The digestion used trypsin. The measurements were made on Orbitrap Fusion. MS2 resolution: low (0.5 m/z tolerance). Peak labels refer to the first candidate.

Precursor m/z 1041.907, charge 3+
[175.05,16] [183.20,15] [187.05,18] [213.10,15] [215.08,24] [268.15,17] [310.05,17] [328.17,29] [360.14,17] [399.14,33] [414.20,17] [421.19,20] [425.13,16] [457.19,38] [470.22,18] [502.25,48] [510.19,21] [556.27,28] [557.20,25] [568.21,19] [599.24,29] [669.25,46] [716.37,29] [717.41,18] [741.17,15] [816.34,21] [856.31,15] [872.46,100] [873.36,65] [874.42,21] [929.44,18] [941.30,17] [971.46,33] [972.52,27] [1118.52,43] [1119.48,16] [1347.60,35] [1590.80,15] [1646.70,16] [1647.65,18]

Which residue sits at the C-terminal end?
Residue: arginine (R).

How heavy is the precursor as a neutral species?
3122.699 Da, the result of (m/z minus 1.00728) times 3.

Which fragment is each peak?
872.46 -> y8 | 873.36 -> y8 isotope | 502.25 -> y4 | 1118.52 -> y10 | 1347.60 -> y12 | 971.46 -> y9 | 399.14 -> b4 | 716.37 -> y6 | 599.24 -> b6 | 328.17 -> b3 | 215.08 -> b2 | 929.44 -> y17^2 | 187.05 -> a2 | 1647.65 -> b16 | 470.22 -> b5 | 310.05 -> b3-H2O | 1646.70 -> y15 | 1119.48 -> y10 isotope | 175.05 -> y1

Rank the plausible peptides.
DVLAAEPLVM[Oxidation]VLPIGIENDFVGVVDLLTR [99%]